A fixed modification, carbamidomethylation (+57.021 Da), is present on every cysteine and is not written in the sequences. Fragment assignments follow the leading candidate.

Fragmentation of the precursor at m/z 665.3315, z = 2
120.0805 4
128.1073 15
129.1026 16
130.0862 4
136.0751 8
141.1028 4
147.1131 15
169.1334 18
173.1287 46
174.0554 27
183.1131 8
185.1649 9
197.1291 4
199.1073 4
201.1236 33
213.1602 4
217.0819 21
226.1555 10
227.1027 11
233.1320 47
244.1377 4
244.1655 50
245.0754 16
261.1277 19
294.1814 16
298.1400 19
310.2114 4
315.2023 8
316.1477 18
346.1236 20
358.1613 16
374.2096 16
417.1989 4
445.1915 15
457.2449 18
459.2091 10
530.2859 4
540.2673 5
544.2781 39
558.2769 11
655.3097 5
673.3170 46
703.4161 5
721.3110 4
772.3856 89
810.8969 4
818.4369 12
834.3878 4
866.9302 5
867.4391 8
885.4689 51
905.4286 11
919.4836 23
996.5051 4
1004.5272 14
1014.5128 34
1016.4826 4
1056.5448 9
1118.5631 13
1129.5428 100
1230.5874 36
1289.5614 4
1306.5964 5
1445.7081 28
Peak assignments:
F immonium 120.0805
y1-H2O 129.1026
y1-NH3 130.0862
Y immonium 136.0751
y1 147.1131
a2 173.1287
b2-H2O 183.1131
int(IV-CO) 185.1649
b2 201.1236
int(IV) 213.1602
int(TD) 217.0819
int(DE) 245.0754
y2 294.1814
b3-H2O 298.1400
b3 316.1477
int(TDE) 346.1236
int(DEI) 358.1613
a4 417.1989
b4 445.1915
y3 457.2449
int(TDEI) 459.2091
b5-H2O 540.2673
y4 544.2781
b5 558.2769
y5-H2O 655.3097
y5 673.3170
y6 772.3856
y7 885.4689
y8-H2O 996.5051
y8 1014.5128
y9 1129.5428
y10 1230.5874
Putative peptide: VTDEIVESYFK (99%)
Elemental formula: C61H92N12O21 | Monoisotopic mass: 1328.6500 Da | Precursor mass error: -1.2 ppm | Explained intensity: 65% | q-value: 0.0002 | Protein: Tryptophan--tRNA ligase, cytoplasmic (LOC113498613, A0A7E5W1V2) | Protein positions: 387-397 | Taxon: Trichoplusia ni

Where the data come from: The study's record names Spodoptera frugiperda and Trichoplusia ni. Experimental condition: strain: High Five; material: cells; extract: tryptic peptides, high pH reversed-phase prefractionated; method: MaxQuant Andromeda peak list, HCD FTMS. Cleavage enzyme: trypsin. The peak lists were processed by MaxQuant, which moves fragments of known charge to their 1+ m/z.